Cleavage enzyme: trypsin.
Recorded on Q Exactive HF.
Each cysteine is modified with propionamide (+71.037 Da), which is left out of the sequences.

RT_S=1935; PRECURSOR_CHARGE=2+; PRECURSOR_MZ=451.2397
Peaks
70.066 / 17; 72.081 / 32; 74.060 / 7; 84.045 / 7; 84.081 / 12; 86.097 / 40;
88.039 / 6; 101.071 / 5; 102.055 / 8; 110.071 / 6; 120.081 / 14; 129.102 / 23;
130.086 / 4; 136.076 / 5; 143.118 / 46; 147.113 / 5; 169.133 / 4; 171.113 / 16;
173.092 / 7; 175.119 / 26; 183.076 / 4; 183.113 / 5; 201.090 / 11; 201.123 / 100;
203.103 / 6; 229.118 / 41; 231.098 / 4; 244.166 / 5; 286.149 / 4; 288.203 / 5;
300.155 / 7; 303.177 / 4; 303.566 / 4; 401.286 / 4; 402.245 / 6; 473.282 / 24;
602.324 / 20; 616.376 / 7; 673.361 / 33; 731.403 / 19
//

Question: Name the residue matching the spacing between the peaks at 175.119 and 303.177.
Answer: The spacing comes out at 128.058. That corresponds to glutamine (Q), residue mass 128.059.

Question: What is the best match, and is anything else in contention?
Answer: {"DLAEAVQR": "99%"}

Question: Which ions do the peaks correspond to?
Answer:
  201.123 a2
  143.118 int AV-CO
  229.118 b2
  86.097 imm L/I
  673.361 y6
  72.081 imm V
  175.119 y1
  473.282 y4
  602.324 y5
  171.113 int AV
  102.055 imm E
  300.155 b3
  84.045 imm E-H2O
  402.245 y3
  88.039 a1
  101.071 imm Q
  303.177 y2
  286.149 y2-NH3

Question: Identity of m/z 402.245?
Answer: The ion at m/z 402.245 is y3, corresponding to the last 3 residues (VQR), charge 1+.